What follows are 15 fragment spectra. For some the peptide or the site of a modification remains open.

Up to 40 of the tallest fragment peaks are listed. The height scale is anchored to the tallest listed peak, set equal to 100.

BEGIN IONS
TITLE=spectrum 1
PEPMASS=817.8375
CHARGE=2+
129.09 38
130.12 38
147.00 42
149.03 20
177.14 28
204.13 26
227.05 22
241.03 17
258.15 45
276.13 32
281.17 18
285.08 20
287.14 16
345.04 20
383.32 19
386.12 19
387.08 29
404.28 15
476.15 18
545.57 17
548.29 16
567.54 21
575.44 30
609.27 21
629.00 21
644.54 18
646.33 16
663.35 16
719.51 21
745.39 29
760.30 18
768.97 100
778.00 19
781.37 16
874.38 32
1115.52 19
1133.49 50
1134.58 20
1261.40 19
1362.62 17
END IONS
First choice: GFDRVS(ph)TEGSDQEK
Confidence in the match: 65%
Not ruled out: GFDRVST(ph)EGSDQEK [30%]
Taxon: Mus musculus
Explained peaks (first sequence): y1-H2O+ (129.09); y1+ (147.00); a2+ (177.14); y2-H2O+ (258.15); y2+ (276.13); y3-H2O+ (386.12); y3-NH3+ (387.08); y3+ (404.28); b4+ (476.15); b11-H3PO4++ (567.54); b5+ (575.44); y11-H3PO4++ (609.27); b6-H3PO4+ (644.54); y6-NH3+ (646.33); y6+ (663.35); b7-H3PO4+ (745.39); precursor-H3PO4++ (768.97); b8-H3PO4+ (874.38); b11-H3PO4+ (1133.49); b11-H3PO4+ iso1 (1134.58); b12-H3PO4+ (1261.40)

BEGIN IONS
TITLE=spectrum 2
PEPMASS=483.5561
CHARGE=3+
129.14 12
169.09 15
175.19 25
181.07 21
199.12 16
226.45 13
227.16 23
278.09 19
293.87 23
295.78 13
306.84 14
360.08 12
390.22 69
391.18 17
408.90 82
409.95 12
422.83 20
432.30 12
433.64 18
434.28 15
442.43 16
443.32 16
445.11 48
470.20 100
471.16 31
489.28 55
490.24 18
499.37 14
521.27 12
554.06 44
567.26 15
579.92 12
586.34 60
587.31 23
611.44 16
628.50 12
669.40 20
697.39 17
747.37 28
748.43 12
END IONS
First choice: EDSRPPT(ph)PVSQR
Confidence in the match: 60%
Not ruled out: EDS(ph)RPPTPVSQR [40%]
Taxon: Mus musculus
Explained peaks (first sequence): y1+ (175.19); b2-H2O+ (227.16); y3+ (390.22); y3+ iso1 (391.18); b4-H2O+ (470.20); b4-H2O+ iso1 (471.16); y4+ (489.28); y4+ iso1 (490.24); b9-H2O++ (521.27); y10-H3PO4++ (554.06); b5-H2O+ (567.26); y5+ (586.34); y5+ iso1 (587.31); y11-H3PO4++ (611.44); y6-H3PO4+ (669.40)

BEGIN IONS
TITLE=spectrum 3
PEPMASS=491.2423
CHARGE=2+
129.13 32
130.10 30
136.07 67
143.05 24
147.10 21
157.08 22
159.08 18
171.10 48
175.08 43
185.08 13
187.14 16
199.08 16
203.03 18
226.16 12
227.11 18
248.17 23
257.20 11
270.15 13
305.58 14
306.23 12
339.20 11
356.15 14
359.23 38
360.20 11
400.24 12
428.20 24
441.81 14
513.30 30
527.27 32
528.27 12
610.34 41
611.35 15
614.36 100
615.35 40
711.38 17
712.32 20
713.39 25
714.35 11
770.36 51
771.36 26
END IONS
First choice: LGVSVS(ph)PSR
Confidence in the match: 95%
Not ruled out: none in contention
Formula: C38H69N12O16P; Bonds covered: 4 of 8; Taxon: Mus musculus
Explained peaks: a2+ (143.05); y1-H2O+ (157.08); b2+ (171.10); y1+ (175.08); b3+ (270.15); b4-H2O+ (339.20); y3+ (359.23); y3+ iso1 (360.20); y4-H3PO4+ (428.20); y5-H3PO4+ (527.27); y5-H3PO4+ iso1 (528.27); y6-H3PO4+ (614.36); y6-H3PO4+ iso1 (615.35); y6+ (712.32); y7-H3PO4+ (713.39); y7-H3PO4+ iso1 (714.35); y8-H3PO4+ (770.36); y8-H3PO4+ iso1 (771.36)

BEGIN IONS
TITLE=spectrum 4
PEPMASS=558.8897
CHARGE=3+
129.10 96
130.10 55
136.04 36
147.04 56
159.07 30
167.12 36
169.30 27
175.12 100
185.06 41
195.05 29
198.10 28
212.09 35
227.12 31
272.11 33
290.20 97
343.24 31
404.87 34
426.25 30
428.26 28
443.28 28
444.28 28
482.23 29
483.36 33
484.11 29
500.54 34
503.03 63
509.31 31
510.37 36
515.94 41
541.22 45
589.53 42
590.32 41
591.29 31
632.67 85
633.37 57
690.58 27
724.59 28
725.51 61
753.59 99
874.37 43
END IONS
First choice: AGS(ph)DSFRPGEWDDR
Confidence in the match: 95%
Not ruled out: none in contention
Formula: C67H96N21O28P; Bonds covered: 9 of 13; Taxon: Mus musculus
Explained peaks: b2+ (129.10); imm. W (159.07); y1+ (175.12); b3-H3PO4+ (198.10); y2+ (290.20); y8++ (515.94); y9++ (589.53); y4+ (591.29); y10++ (632.67); y11++ (690.58); y7+ (874.37)

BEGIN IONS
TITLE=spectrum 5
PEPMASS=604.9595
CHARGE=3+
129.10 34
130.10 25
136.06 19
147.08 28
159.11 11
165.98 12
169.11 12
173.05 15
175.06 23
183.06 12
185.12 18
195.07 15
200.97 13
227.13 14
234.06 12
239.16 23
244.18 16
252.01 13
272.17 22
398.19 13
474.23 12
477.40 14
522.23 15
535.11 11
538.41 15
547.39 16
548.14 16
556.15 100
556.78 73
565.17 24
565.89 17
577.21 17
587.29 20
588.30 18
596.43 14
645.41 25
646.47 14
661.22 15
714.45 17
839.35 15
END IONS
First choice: no peptide assigned

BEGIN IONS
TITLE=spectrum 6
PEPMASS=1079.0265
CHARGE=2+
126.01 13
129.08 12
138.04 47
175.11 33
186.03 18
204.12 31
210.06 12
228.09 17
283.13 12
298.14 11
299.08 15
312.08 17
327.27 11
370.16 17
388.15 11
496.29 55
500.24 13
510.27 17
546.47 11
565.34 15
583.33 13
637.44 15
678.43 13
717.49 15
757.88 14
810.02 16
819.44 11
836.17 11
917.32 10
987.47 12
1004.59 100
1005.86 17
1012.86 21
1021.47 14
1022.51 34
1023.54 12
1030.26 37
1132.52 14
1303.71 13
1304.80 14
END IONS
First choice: ASSVNSPLGNKPQTLS(ph)PSHR
Confidence in the match: 75%
Not ruled out: ASSVNSPLGNKPQT(ph)LSPSHR [15%]
Taxon: Mus musculus
Explained peaks (first sequence): y1+ (175.11); b3-H2O+ (228.09); y2+ (312.08); b4-H2O+ (327.27); y4+ (496.29); b6+ (546.47); y5-H3PO4+ (565.34); y6-H3PO4+ (678.43); y13++ or y14-H3PO4++ (757.88); y8-H2O+ (987.47); y9-H3PO4+ (1004.59); precursor-H3PO4++ (1030.26); y10-H3PO4+ (1132.52); y12-H3PO4+ (1303.71)

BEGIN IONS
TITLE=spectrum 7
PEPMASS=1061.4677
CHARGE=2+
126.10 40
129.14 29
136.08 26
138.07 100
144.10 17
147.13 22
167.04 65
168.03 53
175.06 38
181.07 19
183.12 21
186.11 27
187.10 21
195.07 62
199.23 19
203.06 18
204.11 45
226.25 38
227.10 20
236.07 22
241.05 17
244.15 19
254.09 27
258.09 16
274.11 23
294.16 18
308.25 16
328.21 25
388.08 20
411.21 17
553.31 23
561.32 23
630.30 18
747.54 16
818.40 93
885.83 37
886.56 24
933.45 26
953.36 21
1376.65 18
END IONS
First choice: none found

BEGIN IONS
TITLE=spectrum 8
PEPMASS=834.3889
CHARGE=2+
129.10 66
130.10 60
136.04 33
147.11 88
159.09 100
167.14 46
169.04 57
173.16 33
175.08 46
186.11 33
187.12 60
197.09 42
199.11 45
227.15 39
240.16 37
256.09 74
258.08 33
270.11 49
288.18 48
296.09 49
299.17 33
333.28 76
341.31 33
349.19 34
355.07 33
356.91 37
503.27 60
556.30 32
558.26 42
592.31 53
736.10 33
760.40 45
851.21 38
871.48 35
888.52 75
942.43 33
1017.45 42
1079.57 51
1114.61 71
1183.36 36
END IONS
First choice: VSSLS(ph)PEQEQGLWK
Confidence in the match: 90%
Not ruled out: VSS(ph)LSPEQEQGLWK [5%]
Formula: C70H111N18O27P; Bonds covered: 8 of 13; Taxon: Mus musculus
Explained peaks (first sequence): y1-H2O+ (129.10); y1+ (147.11); b2+ (187.12); b3-H2O+ (256.09); y2+ (333.28); y4+ (503.27); y10-H3PO4++ (592.31); y6+ (760.40); y7+ (888.52); y8+ (1017.45); y9+ (1114.61)

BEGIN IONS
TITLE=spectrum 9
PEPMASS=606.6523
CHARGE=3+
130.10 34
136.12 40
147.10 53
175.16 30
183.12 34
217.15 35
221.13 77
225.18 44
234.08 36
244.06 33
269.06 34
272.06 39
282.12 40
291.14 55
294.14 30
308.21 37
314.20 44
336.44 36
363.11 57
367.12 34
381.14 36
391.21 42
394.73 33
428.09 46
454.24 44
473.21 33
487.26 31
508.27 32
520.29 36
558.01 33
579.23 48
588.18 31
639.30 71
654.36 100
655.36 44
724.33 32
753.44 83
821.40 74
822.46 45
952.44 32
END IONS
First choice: RSS(ph)DIISLLVSIYGSK
Confidence in the match: 70%
Not ruled out: RS(ph)SDIISLLVSIYGSK [25%]
Taxon: Mus musculus
Explained peaks (first sequence): imm. Y (136.12); y1+ (147.10); y2+ (234.08); b2+ (244.06); y3+ (291.14); y4+ (454.24); b5+ (639.30); y6+ (654.36); y6+ iso1 (655.36); y7+ (753.44); b7-H2O+ (821.40); b7-H2O+ iso1 (822.46); b8+ (952.44)

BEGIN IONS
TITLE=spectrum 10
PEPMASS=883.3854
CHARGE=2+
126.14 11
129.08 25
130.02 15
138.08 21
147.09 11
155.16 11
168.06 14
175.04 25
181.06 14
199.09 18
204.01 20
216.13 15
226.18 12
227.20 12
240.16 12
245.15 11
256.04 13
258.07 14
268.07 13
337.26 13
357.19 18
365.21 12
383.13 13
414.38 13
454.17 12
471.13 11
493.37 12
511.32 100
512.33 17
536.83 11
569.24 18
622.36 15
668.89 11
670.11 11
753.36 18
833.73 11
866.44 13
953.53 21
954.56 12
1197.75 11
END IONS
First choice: SQS(ph)GEDESLNQPGPIK
Confidence in the match: 98%
Not ruled out: none in contention
Formula: C69H113N20O32P; Bonds covered: 10 of 15; Taxon: Mus musculus
Explained peaks: y1-H2O+ (129.08); y1+ (147.09); b2-NH3+ (199.09); b2+ (216.13); y3+ (357.19); b3-H2O+ (365.21); b3+ (383.13); y4+ (414.38); b5-H3PO4+ (471.13); y5-H2O+ (493.37); y5+ (511.32); y5+ iso1 (512.33); b5+ (569.24); y6-NH3+ (622.36); y7+ (753.36); y8+ (866.44); y9+ (953.53); y9+ iso1 (954.56); y11+ (1197.75)

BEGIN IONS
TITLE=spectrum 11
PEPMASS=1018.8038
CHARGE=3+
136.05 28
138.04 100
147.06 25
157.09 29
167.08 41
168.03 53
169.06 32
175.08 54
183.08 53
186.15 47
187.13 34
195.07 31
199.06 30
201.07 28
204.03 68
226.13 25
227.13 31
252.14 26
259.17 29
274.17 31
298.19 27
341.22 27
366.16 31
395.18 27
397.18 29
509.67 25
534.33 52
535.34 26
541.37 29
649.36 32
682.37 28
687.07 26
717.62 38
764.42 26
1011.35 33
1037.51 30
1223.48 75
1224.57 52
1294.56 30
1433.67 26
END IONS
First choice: unidentified

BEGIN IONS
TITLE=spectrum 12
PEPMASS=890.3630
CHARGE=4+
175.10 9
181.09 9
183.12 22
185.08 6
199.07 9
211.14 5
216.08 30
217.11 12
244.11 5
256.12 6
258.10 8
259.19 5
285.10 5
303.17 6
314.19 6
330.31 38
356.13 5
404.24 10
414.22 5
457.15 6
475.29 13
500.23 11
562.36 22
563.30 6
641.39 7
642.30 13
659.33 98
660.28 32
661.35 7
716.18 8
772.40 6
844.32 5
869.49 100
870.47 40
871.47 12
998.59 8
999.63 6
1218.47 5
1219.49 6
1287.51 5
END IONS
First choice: unidentified

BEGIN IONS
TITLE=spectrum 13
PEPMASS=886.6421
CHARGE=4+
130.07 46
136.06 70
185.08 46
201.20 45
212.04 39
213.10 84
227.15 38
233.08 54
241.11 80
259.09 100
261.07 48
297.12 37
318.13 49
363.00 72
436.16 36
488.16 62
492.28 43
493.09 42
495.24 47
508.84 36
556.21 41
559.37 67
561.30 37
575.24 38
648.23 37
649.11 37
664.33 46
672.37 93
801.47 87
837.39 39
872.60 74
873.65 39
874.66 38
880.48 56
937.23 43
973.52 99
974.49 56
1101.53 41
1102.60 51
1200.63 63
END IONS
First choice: no confident match

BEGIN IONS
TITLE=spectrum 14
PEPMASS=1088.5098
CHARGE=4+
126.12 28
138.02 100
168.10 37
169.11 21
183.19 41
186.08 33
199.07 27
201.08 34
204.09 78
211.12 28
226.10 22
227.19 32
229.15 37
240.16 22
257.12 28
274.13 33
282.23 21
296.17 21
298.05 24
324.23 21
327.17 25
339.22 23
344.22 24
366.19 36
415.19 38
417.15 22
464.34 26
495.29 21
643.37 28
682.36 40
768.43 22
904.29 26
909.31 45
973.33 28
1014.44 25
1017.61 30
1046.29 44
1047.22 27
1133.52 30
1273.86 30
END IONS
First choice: unknown

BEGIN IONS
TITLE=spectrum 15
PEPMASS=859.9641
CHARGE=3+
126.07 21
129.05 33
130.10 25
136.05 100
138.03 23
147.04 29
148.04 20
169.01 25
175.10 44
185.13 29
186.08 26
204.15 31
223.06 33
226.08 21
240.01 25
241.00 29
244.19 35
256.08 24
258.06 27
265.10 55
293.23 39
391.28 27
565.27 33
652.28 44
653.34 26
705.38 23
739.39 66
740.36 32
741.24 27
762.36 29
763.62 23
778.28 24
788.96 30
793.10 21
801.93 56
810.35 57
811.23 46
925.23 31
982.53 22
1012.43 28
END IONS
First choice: unassigned

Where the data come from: Sample origin: Mus musculus. Instrument used: Orbitrap Fusion Lumos. Fragments were measured at unit resolution, so match them within 0.5 m/z.